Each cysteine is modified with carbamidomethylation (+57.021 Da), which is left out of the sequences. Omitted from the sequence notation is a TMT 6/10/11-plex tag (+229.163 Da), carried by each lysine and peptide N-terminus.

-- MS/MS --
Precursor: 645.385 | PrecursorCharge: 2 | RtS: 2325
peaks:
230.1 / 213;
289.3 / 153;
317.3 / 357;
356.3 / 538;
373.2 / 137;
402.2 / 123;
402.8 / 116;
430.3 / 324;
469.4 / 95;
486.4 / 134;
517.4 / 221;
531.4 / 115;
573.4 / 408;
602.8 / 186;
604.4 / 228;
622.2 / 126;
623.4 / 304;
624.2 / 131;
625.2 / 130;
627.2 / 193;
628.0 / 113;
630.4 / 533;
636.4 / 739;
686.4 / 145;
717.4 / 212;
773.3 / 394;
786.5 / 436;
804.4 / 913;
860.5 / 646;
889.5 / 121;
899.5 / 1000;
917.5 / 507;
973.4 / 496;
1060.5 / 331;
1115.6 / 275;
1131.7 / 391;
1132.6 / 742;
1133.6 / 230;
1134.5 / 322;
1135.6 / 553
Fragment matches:
m/z 373.2: y3+ +PTR
m/z 486.4: y4+ +L
m/z 573.4: y5+ +S
m/z 686.4: y6+ +L
m/z 773.3: y7+ +S
m/z 860.5: y8+ +S
m/z 973.4: y9+ +L
m/z 317.3: b1+ +S
m/z 430.3: b2+ +L
m/z 517.4: b3+ +S
m/z 604.4: b4+ +S
m/z 717.4: b5+ +L
m/z 804.4: b6+ +S
m/z 917.5: b7+ +L
m/z 1115.6: b9+ +PT
m/z 786.5: b6-H2O+
m/z 899.5: b7-H2O+
m/z 289.3: a1+
m/z 402.2: a2+
m/z 889.5: a7+
m/z 636.4: prec-H2O++
Peptide candidates:
#1 SLSSLSLPTR, 99%
Modified residues: only the fixed ones | Cleavages seen: 8 of 9 | From protein: Atypical chemokine receptor 1 (Ackr1, Q9QUI6) | Measured neutral mass: 1288.755 Da | Stretches of unproven order: P8-T9

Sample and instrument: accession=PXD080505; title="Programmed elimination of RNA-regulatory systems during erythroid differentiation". The study covers Homo sapiens and Mus musculus. Sample details: material: sorted blood reticulocytes; method: TMT multiplexed, SPS-MS3 with FAIMS; fraction: BPRP fraction 01. Enzyme: trypsin. Fragment ions were generated by CID. The fragment scans are low resolution (about ±0.5 m/z).